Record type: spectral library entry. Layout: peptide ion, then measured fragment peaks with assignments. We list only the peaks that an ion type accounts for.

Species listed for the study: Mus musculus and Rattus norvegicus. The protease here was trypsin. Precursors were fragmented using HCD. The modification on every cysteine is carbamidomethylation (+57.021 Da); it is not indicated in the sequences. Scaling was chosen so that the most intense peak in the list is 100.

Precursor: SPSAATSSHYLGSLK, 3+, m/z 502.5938
110.072;45 imm(H),
129.103;61 y1-H2O,
130.087;31 y1-NH3,
131.082;33 int. SA-CO,
136.076;25 imm(Y),
145.098;10 int. AT-CO,
147.113;45 y1,
157.098;100 a2,
159.077;37 int. SA,
167.082;8 b2-H2O,
173.093;10 int. AT,
183.115;7 int. SL-H2O,
185.093;63 b2,
201.125;6 int. SL,
212.104;6 int. SAA-H2O,
230.115;14 int. SAA,
254.114;12 b3-H2O,
260.199;11 y2,
272.125;7 b3,
347.229;6 y3,
404.250;22 y4,
409.231;15 y7 2+,
443.747;5 y8-H2O 2+,
452.746;7 y8 2+,
473.583;25 y14 3+,
496.266;13 y9 2+,
517.336;26 y5,
546.791;27 y10 2+,
573.303;8 y11-H2O 2+,
582.305;25 y11 2+,
608.817;8 y12-H2O 2+,
617.824;17 y12 2+,
652.334;13 y13-H2O 2+,
661.343;43 y13 2+,
680.398;38 y6,
817.456;17 y7,
904.481;20 y8,
991.527;26 y9,
1092.570;21 y10,
1163.590;9 y11
Est. probability: 99%

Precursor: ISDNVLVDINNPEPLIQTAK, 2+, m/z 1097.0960
129.103;10 y1-H2O,
147.114;8 y1,
186.124;6 int. NV-CO,
201.124;14 b2,
212.104;5 int. NP,
213.161;9 int. VL,
214.120;10 int. NV,
218.152;10 y2,
230.078;6 int. DN,
298.143;6 b3-H2O,
317.110;18 int. SDN,
319.199;18 y3,
327.205;12 int. NVL,
328.188;5 int. LVD,
329.146;15 int. DNV,
416.180;53 int. SDNV,
429.246;10 y4-H2O,
430.192;14 b4,
437.240;6 int. PEPL,
442.230;13 int. DNVL,
447.258;34 y4,
452.285;11 int. PLIQ,
501.268;28 a5,
511.254;16 b5-H2O,
512.236;39 b5-NH3,
529.265;64 b5,
550.324;10 int. PEPLI,
553.334;5 int. PLIQT,
560.342;23 y5,
614.353;6 a6,
625.324;16 b6-NH3,
642.344;27 b6,
678.389;8 int. PEPLIQ,
724.400;8 b7-NH3,
741.413;8 b7,
770.481;100 y7,
856.441;15 b8,
996.577;87 y9,
1110.619;25 y10,
1224.664;36 y11,
1337.749;15 y12,
1452.780;37 y13,
1534.809;6 y14-NH3,
1551.830;13 y14,
1664.915;11 y15
Est. probability: 99%

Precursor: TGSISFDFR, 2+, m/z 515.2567
120.082;24 imm(F),
131.082;15 a2,
145.062;2 int. GS,
157.109;2 y1-H2O,
158.093;6 y1-NH3,
159.077;36 b2,
173.129;25 int. SI-CO,
175.120;20 y1,
183.113;2 int. SI-H2O,
201.124;9 int. SI,
207.113;3 int. SF-CO,
218.114;4 a3,
228.099;21 b3-H2O,
235.109;4 int. SF,
246.109;24 b3,
263.105;2 int. FD,
270.147;2 int. SIS-H2O,
288.156;2 int. SIS,
305.162;6 y2-NH3,
322.189;100 y2,
341.184;5 b4-H2O,
350.135;6 int. SFD,
420.190;2 y3-NH3,
427.217;4 y7-H2O 2+,
437.218;8 y3,
584.285;12 y4,
654.294;2 y5-NH3,
671.315;72 y5,
784.401;17 y6,
871.434;20 y7,
928.455;13 y8
Est. probability: 99%

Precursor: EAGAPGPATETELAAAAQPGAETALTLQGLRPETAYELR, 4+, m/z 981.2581
101.072;2 imm(Q),
102.056;2 a1,
115.087;3 int. AA-CO,
136.077;3 imm(Y),
143.082;7 int. AA,
155.082;4 int. PG,
169.098;2 int. AP,
175.120;5 y1,
183.077;5 b2-H2O,
200.104;5 int. AQ,
201.088;2 b2,
214.119;3 int. AAA,
226.119;3 int. QP,
240.099;2 b3-H2O,
258.109;7 b3,
271.142;2 int. AAQ,
283.141;9 int. QPG,
288.204;9 y2,
301.151;5 a4,
311.136;8 b4-H2O,
323.172;3 int. APGP,
329.147;15 b4,
355.162;4 int. PGAE,
483.224;2 b6,
553.266;3 int. PGPATE,
651.320;2 b8,
716.885;2 y12 2+,
717.385;2 y12 2+ iso1,
762.745;11 y21 3+,
763.078;18 y21 3+ iso1,
773.430;2 y13 2+,
823.945;5 y14 2+,
880.494;5 y15 2+,
916.007;6 y16 2+,
966.538;11 y17 2+,
978.494;3 y8,
1031.057;6 y18 2+,
1066.578;5 y19 2+,
1093.489;3 b12-H2O,
1095.085;9 y20 2+,
1111.493;15 b12,
1135.115;5 y21-NH3 2+,
1143.619;100 y21 2+,
1207.655;9 y22 2+,
1224.579;4 b13,
1243.163;9 y23 2+,
1278.677;7 y24 2+,
1295.611;3 b14,
1314.206;3 y25 2+,
1349.715;2 y26 2+
Est. probability: 99%

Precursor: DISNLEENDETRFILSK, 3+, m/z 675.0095
102.056;2 imm(E),
120.082;7 imm(F),
129.103;10 y1-H2O,
130.087;6 y1-NH3,
147.113;11 y1,
201.124;100 a2,
216.135;3 y2-H2O,
229.120;16 b2,
234.146;17 y2,
298.141;4 b3-H2O,
315.167;5 int. ISN,
316.152;4 b3,
347.231;9 y3,
357.181;2 int. NLE,
412.184;2 b4-H2O,
430.193;2 b4,
497.294;2 y8 2+,
611.828;3 y10 2+,
667.840;3 y11-NH3 2+,
731.866;3 y12-H2O 2+,
732.360;5 y12-NH3 2+,
740.869;10 y12 2+,
797.413;6 y13 2+,
797.913;7 y13 2+ iso1,
854.434;4 y14 2+,
854.937;5 y14 2+ iso1,
889.443;4 y15-NH3 2+,
889.937;5 y15-NH3 2+ iso1,
897.950;11 y15 2+,
993.575;2 y8,
1205.622;2 y10-NH3,
1222.649;3 y10,
1351.679;2 y11,
1352.681;3 y11 iso1
Est. probability: 99%

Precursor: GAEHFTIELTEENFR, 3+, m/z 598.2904
101.072;8 a2,
102.056;38 imm(E),
110.072;25 imm(H),
120.082;23 imm(F),
129.066;7 b2,
158.093;6 y1-NH3,
175.120;28 y1,
187.145;14 int. TI-CO,
197.129;11 int. TI-H2O,
203.103;18 int. TE-CO,
213.089;8 int. TE-H2O,
215.140;18 int. TI,
225.125;6 int. IE-H2O,
231.099;14 int. TE,
239.115;3 int. EH-CO,
243.135;10 int. IE,
249.100;4 int. EH-H2O,
249.125;3 int. FT,
257.140;4 int. HF-CO,
262.118;3 int. NF,
267.110;8 int. EH,
285.137;10 int. HF,
305.162;10 y2-NH3,
322.148;4 b6 2+,
322.189;13 y2,
367.174;10 a4,
386.182;4 int. HFT,
395.169;20 b4,
398.186;4 y6 2+,
414.181;4 int. EHF,
419.205;11 y3-NH3,
436.232;41 y3,
443.209;4 b8 2+,
514.244;14 a5,
542.238;26 b5,
547.266;10 y4-H2O,
565.275;85 y4,
615.290;6 a6,
625.275;27 b6-H2O,
643.286;42 b6,
676.310;13 y5-H2O,
694.318;91 y5,
728.373;7 a7,
738.359;28 b7-H2O,
756.372;29 b7,
777.357;8 y6-H2O,
795.365;100 y6,
857.413;7 a8,
867.405;12 b8-H2O,
885.413;58 b8,
890.439;10 y7-H2O,
908.452;31 y7,
998.499;9 b9,
1019.481;8 y8-H2O,
1037.490;10 y8,
1081.539;4 b10-H2O
Est. probability: 99%